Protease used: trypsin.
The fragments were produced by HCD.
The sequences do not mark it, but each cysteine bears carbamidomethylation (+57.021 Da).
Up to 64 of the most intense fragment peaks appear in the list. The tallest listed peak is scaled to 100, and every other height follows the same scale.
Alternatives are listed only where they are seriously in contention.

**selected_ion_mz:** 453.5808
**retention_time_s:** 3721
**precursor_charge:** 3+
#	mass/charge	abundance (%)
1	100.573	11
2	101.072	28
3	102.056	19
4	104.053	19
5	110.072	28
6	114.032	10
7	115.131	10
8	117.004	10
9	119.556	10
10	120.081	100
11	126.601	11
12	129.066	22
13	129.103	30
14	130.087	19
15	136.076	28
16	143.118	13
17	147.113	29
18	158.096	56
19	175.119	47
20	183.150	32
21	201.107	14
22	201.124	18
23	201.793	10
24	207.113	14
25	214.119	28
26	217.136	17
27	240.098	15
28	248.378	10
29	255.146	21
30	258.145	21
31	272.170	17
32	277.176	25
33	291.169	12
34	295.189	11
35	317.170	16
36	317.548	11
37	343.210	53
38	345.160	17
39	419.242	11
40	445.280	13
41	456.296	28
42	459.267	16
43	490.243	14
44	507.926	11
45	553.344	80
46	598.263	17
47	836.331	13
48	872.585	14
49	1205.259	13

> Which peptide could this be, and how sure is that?
1. VNMISFNPIAPR | 99%

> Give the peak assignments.
175.119	y1
272.170	y2
343.210	y3
456.296	y4
553.344	y5
277.176	y5++
214.119	b2
345.160	b3
255.146	y2-NH3
317.170	a3
201.124	internal IS
104.053	imm. M
120.081	imm. F

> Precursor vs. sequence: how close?
Calculation gives m/z 453.5798, hence an error of +2.2 ppm.

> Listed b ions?
b2 and b3.

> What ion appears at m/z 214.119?
Identity of m/z 214.119: b2 - the first 2 residues (VN), charge 1+.